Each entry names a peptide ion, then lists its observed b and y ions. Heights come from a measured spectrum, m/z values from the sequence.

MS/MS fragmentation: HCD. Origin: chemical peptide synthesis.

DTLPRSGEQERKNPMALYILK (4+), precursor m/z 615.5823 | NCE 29
[147.113, 210] [y1+]
[187.144, 35] [y3++]
[217.082, 228] [b2+]
[260.197, 193] [y2+]
[373.281, 35] [y3+]
[474.783, 105] [y8++]
[504.590, 35] [b13+++]
[535.304, 35] [y13+++]
[536.344, 88] [y4+]
[536.941, 35] [b14+++]
[580.621, 88] [b15+++]
[641.995, 53] [b17+++]
[649.428, 70] [y5+]
[696.349, 53] [b18+++]
[699.360, 53] [b12++]
[710.721, 999] [y18+++]
[720.465, 298] [y6+]
[734.044, 53] [b19+++]
[748.416, 491] [y19+++]
[756.382, 158] [b13++]
[782.098, 35] [y20+++]
[802.453, 35] [y13++]
[851.506, 35] [y7+]
[856.416, 35] [b8+]
[905.947, 35] [b16++]
[948.559, 35] [y8+]
[1044.021, 53] [b18++]
[1100.563, 35] [b19++]

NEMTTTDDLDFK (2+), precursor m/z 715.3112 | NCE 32
[147.113, 120] [y1+]
[244.093, 999] [b2+]
[294.181, 410] [y2+]
[375.133, 330] [b3+]
[409.208, 180] [y3+]
[476.181, 50] [b4+]
[522.292, 180] [y4+]
[637.319, 180] [y5+]
[752.346, 170] [y6+]
[853.394, 340] [y7+]
[954.441, 529] [y8+]
[1055.489, 619] [y9+]
[1186.530, 509] [y10+]

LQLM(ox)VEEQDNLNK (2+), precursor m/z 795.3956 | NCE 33
[147.113, 90] [y1+]
[242.150, 999] [b2+]
[261.156, 270] [y2+]
[355.234, 260] [b3+]
[374.240, 70] [y3+]
[488.283, 240] [y4+]
[502.269, 110] [b4+]
[601.338, 40] [b5+]
[603.310, 140] [y5+]
[618.282, 50] [y10++]
[731.368, 170] [y6+]
[860.411, 230] [y7+]
[989.453, 420] [y8+]
[1088.522, 490] [y9+]
[1235.557, 150] [y10+]
[1348.641, 220] [y11+]

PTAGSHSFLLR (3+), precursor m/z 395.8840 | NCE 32
[175.119, 330] [y1+]
[199.108, 90] [b2+]
[270.145, 10] [b3+]
[276.132, 100] [b6++]
[288.203, 110] [y2+]
[319.648, 30] [b7++]
[327.166, 20] [b4+]
[386.727, 340] [y6++]
[401.287, 200] [y3+]
[414.198, 30] [b5+]
[430.243, 110] [y7++]
[458.754, 210] [y8++]
[494.272, 260] [y9++]
[544.796, 170] [y10++]
[548.355, 400] [y4+]
[635.388, 999] [y5+]
[772.446, 210] [y6+]
[859.478, 70] [y7+]
[916.500, 250] [y8+]
[987.537, 40] [y9+]

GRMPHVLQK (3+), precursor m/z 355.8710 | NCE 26
[147.113, 237] [y1+]
[214.130, 100] [b2+]
[244.166, 25] [y4++]
[275.171, 125] [y2+]
[290.145, 999] [b5++]
[312.695, 12] [y5++]
[339.679, 624] [b6++]
[345.170, 125] [b3+]
[361.221, 37] [y6++]
[388.255, 237] [y3+]
[396.221, 312] [b7++]
[442.223, 125] [b4+]
[460.250, 150] [b8++]
[487.324, 287] [y4+]
[579.282, 549] [b5+]
[624.383, 50] [y5+]
[678.350, 137] [b6+]
[791.435, 87] [b7+]

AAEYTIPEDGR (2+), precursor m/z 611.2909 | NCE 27
[143.081, 120] [b2+]
[232.140, 80] [y2+]
[272.124, 160] [b3+]
[287.135, 10] [y5++]
[347.167, 20] [y3+]
[435.187, 30] [b4+]
[536.235, 70] [b5+]
[573.263, 999] [y5+]
[649.319, 20] [b6+]
[686.347, 180] [y6+]
[787.394, 290] [y7+]
[950.458, 160] [y8+]
[1079.500, 30] [y9+]

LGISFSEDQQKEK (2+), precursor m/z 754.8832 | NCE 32
[147.113, 100] [y1+]
[171.113, 180] [b2+]
[276.155, 120] [y2+]
[284.197, 140] [b3+]
[371.229, 160] [b4+]
[388.201, 40] [y6++]
[404.250, 180] [y3+]
[496.238, 120] [y8++]
[518.297, 40] [b5+]
[532.309, 110] [y4+]
[569.772, 150] [y9++]
[613.288, 689] [y10++]
[660.367, 220] [y5+]
[669.830, 210] [y11++]
[681.830, 10] [b12++]
[698.341, 360] [y12++]
[775.394, 260] [y6+]
[849.399, 30] [b8+]
[904.437, 290] [y7+]
[977.457, 10] [b9+]
[991.469, 999] [y8+]
[1105.516, 10] [b10+]
[1138.537, 549] [y9+]
[1225.570, 839] [y10+]
[1233.611, 30] [b11+]
[1338.654, 40] [y11+]
[1362.654, 30] [b12+]
[1395.675, 40] [y12+]

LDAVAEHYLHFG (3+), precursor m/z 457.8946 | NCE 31
[223.108, 849] [y2+]
[229.118, 999] [b2+]
[300.155, 190] [b3+]
[360.167, 739] [y3+]
[387.190, 539] [y6++]
[451.711, 250] [y7++]
[473.251, 230] [y4+]
[487.230, 829] [y8++]
[536.764, 400] [y9++]
[572.283, 460] [y10++]
[629.796, 759] [y11++]
[636.314, 330] [y5+]
[773.373, 460] [y6+]
[899.426, 450] [b8+]
[902.416, 250] [y7+]
[973.453, 609] [y8+]
[1072.521, 90] [y9+]

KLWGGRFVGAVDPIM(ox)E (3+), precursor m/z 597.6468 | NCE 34
[148.060, 250] [y1+]
[242.186, 80] [b2+]
[295.096, 999] [y2+]
[408.180, 10] [y3+]
[428.266, 30] [b3+]
[472.777, 20] [b8++]
[501.288, 20] [b9++]
[505.233, 30] [y4+]
[536.806, 160] [b10++]
[586.340, 160] [b11++]
[643.854, 849] [b12++]
[692.380, 280] [b13++]
[748.922, 90] [b14++]
[944.547, 10] [b8+]
[1072.605, 20] [b10+]
[1171.673, 20] [b11+]
[1286.700, 40] [b12+]